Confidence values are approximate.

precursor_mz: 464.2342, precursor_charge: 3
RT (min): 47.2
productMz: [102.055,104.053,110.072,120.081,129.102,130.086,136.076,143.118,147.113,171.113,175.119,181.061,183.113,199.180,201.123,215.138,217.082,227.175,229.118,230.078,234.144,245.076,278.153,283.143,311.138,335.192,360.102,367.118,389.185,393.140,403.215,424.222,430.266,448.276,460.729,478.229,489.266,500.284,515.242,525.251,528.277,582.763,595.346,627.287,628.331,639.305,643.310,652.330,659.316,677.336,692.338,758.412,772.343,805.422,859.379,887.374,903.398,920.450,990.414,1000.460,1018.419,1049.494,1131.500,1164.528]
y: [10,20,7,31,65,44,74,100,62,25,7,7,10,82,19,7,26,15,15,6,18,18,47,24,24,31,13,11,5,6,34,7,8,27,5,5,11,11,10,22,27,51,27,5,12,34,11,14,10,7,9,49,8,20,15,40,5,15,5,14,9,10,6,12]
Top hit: LLDEDIREEMK, probability 99%
Formula: C58H99N15O22S
Matched intensity: 43%
Order not shown by the fragments: R7-E9
Peak assignments:
* 102.055 = imm(E)
* 104.053 = imm(M)
* 129.102 = y1-H2O
* 130.086 = y1-NH3
* 147.113 = y1
* 199.180 = a2
* 227.175 = b2
* 278.153 = y2
* 360.102 = int(DED)
* 389.185 = y3-H2O
* 403.215 = y6++
* 460.729 = y7++
* 525.251 = y8++
* 528.277 = int(IREE)
* 582.763 = y9++
* 639.305 = y10++
* 692.338 = y5
* 805.422 = y6
* 920.450 = y7
* 1049.494 = y8
* 1164.528 = y9

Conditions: Sample: Drosophila melanogaster. The proteins had been digested by trypsin. The instrument was Q Exactive, and the fragmentation method was HCD.